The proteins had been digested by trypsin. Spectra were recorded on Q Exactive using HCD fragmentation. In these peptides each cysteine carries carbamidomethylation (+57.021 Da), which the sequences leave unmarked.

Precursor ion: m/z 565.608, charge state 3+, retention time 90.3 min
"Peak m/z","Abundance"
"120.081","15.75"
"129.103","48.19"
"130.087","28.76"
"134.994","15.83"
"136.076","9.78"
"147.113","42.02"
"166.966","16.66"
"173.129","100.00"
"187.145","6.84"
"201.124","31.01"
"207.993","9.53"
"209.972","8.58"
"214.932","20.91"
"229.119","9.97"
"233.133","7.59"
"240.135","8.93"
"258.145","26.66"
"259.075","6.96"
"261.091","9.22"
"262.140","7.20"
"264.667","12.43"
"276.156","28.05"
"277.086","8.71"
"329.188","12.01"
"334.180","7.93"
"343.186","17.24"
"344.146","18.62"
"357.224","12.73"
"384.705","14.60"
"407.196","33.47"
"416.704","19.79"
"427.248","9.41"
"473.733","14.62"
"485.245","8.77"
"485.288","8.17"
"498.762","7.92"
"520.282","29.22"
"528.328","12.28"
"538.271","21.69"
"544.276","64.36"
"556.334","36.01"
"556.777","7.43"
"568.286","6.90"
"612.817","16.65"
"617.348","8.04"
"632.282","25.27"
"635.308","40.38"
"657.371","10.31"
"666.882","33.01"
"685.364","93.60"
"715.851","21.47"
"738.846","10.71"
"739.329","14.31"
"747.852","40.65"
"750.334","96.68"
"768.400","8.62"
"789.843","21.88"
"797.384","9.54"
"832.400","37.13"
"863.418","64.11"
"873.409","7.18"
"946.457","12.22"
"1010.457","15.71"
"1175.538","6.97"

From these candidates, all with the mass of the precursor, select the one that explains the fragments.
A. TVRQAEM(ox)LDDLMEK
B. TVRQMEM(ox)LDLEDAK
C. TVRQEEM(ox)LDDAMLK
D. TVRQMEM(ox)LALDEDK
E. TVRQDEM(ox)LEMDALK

The peptide is TVRQAEM(ox)LDDLMEK (A).

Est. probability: 0.99
Interpreted peaks: 147.113 = y1 | 276.156 = y2 | 407.196 = y3 | 520.282 = y4 | 635.308 = y5 | 750.334 = y6 | 863.418 = y7 | 1010.457 = y8 | 747.852 = y12^2 | 797.384 = y13^2 | 201.124 = b2 | 357.224 = b3 | 485.288 = b4 | 685.364 = b6 | 343.186 = b6^2 | 832.400 = b7 | 416.704 = b7^2 | 1175.538 = b10 | 129.103 = y1-H2O | 130.087 = y1-NH3 | 258.145 = y2-H2O | 946.457 = y8-CH4SO | 715.851 = y12-CH4SO^2 | 738.846 = y12-H2O^2 | 334.180 = b6-H2O^2 | 768.400 = b7-CH4SO | 173.129 = a2 | 657.371 = a6 | 544.276 = precursor-CH4SO^3 | 229.119 = int LD | 259.075 = int EM(ox)-H2O | 261.091 = int ME | 277.086 = int EM(ox) | 344.146 = int LDD | 485.245 = int RQAE